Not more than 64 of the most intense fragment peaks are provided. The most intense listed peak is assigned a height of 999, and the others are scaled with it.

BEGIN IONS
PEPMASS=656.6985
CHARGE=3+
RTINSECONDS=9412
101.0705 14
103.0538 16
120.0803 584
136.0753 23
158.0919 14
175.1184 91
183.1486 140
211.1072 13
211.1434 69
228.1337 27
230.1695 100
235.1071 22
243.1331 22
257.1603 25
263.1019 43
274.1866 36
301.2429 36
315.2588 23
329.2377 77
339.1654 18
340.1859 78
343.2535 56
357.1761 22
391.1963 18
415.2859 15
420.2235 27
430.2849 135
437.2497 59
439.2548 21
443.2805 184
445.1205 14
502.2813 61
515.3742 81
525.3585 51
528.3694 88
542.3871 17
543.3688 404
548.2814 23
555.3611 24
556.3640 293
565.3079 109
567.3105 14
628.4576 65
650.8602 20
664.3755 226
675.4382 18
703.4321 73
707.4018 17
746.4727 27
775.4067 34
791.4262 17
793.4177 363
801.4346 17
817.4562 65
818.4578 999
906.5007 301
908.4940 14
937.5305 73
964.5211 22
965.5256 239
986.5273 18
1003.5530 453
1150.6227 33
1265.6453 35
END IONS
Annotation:
y1+: 175.1184
y2+: 274.1866
y3+: 437.2497
y4+: 565.3079
y5+: 664.3755
y6+: 793.4177
y7+: 906.5007
y8+: 1003.5530
y8++: 502.2813
y9+: 1150.6227
y10+: 1265.6453
b1+: 329.2377
b2+: 443.2805
b3+: 556.3640
b4+: 703.4321
b5+: 818.4578
b6+: 965.5256
y1-NH3+: 158.0919
y2-NH3+: 257.1603
y3-NH3+: 420.2235
y4-NH3+: 548.2814
y6-H2O+: 775.4067
y8-NH3+: 986.5273
b5-NH3+: 801.4346
a1+: 301.2429
a2+: 415.2859
a3+: 528.3694
a4+: 675.4382
a6+: 937.5305
int PL-CO: 183.1486
int PL: 211.1434
int NL: 228.1337
int FD-CO: 235.1071
int LE: 243.1331
int FD: 263.1019
int EVQ-H2O: 339.1654
int PLE: 340.1859
int EVQ: 357.1761
int VQY: 391.1963
int PLEV: 439.2548
int PLEVQ: 567.3105
immonium Q: 101.0705
immonium F: 120.0803
immonium Y: 136.0753
intact tag: 230.1695
Rank 1: [+229.1629]-VNLFDFPLEVQYVR, 99%
Modified residues: a TMT 6/10/11-plex tag on the N-terminus; Formula: C91[13C]4H143N20[15N]O24; Monoisotopic mass: 1967.0719 Da; Share of listed intensity explained: 83%; Backbone bonds with an ion: 13 of 13; Source protein: Milk fat globule EGF and factor V/VIII domain containing (MFGE8, A0ABI7YUF9)

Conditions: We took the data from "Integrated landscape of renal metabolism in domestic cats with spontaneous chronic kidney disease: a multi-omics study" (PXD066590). The sample is from Felis catus. The sample: material: kidney cortex. Proteins were cut into peptides with trypsin. Recorded on Orbitrap Fusion Lumos.